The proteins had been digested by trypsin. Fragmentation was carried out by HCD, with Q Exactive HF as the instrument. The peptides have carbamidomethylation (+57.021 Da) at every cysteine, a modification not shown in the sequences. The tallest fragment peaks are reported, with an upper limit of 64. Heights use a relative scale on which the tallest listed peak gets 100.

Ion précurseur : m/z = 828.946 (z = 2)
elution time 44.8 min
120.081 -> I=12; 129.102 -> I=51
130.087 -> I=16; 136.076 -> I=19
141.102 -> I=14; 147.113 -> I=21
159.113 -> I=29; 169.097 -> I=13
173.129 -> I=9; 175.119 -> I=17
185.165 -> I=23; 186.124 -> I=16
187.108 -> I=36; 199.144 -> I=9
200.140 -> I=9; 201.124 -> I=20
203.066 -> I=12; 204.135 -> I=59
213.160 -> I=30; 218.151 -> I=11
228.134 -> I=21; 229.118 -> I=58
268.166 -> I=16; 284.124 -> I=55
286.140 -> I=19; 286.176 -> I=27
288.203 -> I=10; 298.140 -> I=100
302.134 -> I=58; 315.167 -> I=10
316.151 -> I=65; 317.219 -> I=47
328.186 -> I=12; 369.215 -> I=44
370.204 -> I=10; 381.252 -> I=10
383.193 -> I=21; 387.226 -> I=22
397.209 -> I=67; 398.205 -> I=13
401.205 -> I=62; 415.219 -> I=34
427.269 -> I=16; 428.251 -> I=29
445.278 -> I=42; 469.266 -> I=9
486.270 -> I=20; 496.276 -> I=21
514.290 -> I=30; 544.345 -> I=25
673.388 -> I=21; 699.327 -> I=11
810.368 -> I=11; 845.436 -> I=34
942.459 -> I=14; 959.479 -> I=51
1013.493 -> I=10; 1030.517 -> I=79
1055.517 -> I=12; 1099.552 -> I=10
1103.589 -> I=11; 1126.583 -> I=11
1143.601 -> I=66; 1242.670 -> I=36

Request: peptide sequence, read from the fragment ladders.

Neutral mass 1655.877 Da (precursor m/z 828.946, 2+).

y series, reading in from the C-terminus, initial value water plus a proton (19.018):
y1 147.113: +128.095 = K
y2 204.135: +57.022 = G
y3 317.219: +113.084 = L/I
y4 445.278: +128.059 = Q
y5 544.345: +99.067 = V
y6 673.388: +129.043 = E
y8 845.436: +172.048 = tentatively D + G, order unknown
y9 959.479: +114.043 = N
y10 1030.517: +71.038 = A
y11 1143.601: +113.084 = L/I
y12 1242.670: +99.069 = V
What is left from the last y ion to MH+: 414.21 = a stretch that the mass alone does not identify

The b-ion series, read from the N-terminus, with a start of 1.007 (one proton):
b2 229.118: +228.111 = tentatively D + L/I, or E + V, or M + P, order unknown
b3 316.151: +87.033 = S
b4 415.219: +99.068 = V
b5 514.290: +99.071 = V

From these steps alone: [gap 228.111]SVVLAN[gap 172.048]EVQLGK. L is written for L/I.

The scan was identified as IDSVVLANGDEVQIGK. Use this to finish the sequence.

- ID: calculated 228.111, observed 228.111
- GD: calculated 172.048, observed 172.048
Peptide mass: 1655.873 Da (calculated).

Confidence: very high
Ions assigned: 147.113 [y1]; 204.135 [y2]; 317.219 [y3]; 445.278 [y4]; 544.345 [y5]; 673.388 [y6]; 845.436 [y8]; 959.479 [y9]; 1030.517 [y10]; 1143.601 [y11]; 1242.670 [y12]; 229.118 [b2]; 316.151 [b3]; 415.219 [b4]; 514.290 [b5]; 129.102 [y1-H2O]; 130.087 [y1-NH3]; 186.124 [y2-H2O]; 187.108 [y2-NH3]; 427.269 [y4-H2O]; 428.251 [y4-NH3]; 942.459 [y9-NH3]; 1013.493 [y10-NH3]; 1126.583 [y11-NH3]; 298.140 [b3-H2O]; 397.209 [b4-H2O]; 496.276 [b5-H2O]; 201.124 [a2]; 387.226 [a4]; 185.165 [internal VL-CO]; 199.144 [internal VV]; 200.140 [internal VQ-CO]; 203.066 [internal DS]; 213.160 [internal VL]; 228.134 [internal VQ]; 268.166 [internal SVV-H2O]; 284.124 [internal DSV-H2O]; 286.176 [internal SVV]; 302.134 [internal DSV]; 401.205 [internal DSVV]